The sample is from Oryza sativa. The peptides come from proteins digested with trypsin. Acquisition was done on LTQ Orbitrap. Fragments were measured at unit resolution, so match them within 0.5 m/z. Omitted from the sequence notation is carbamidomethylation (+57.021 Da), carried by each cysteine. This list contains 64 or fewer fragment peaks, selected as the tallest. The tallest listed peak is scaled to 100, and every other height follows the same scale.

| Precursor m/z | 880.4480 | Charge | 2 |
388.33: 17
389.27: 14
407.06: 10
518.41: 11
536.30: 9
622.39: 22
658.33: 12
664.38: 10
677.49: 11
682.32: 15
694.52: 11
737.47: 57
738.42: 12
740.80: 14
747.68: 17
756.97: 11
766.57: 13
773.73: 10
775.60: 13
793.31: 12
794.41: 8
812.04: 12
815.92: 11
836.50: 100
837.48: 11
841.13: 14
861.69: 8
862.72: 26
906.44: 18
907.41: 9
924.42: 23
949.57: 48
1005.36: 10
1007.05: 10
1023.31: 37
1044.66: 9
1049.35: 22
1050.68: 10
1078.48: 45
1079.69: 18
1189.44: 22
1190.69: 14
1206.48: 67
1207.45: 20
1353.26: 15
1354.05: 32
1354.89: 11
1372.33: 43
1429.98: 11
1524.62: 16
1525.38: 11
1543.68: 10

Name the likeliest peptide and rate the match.
FTSAFQEIVDAYGIAK
Match confidence: secure, 99%

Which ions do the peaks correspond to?
388.33 (y4); 622.39 (y6 +AY); 737.47 (y7 +D); 836.50 (y8 +V); 949.57 (y9 +I); 1078.48 (y10 +E); 1206.48 (y11 +Q); 1354.05 (y12 +F); 677.49 (y12 2+); 407.06 (b4); 682.32 (b6 +FQ); 924.42 (b8 +EI); 1023.31 (b9 +V); 536.30 (b5-H2O); 664.38 (b6-H2O); 793.31 (b7-H2O); 906.44 (b8-H2O); 1005.36 (b9-H2O); 1524.62 (b14-H2O); 738.42 (y7 iso1); 837.48 (y8 iso1); 1207.45 (y11 iso1); 1354.89 (y12 iso1)

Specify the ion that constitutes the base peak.
For m/z 836.50, the assignment is y8: the last 8 residues (VDAYGIAK), charge 1+.

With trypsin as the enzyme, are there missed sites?
The peptide contains none.

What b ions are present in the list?
b4, b6, b8 and b9.

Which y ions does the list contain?
y4, y6, y7, y8, y9, y10, y11 and y12.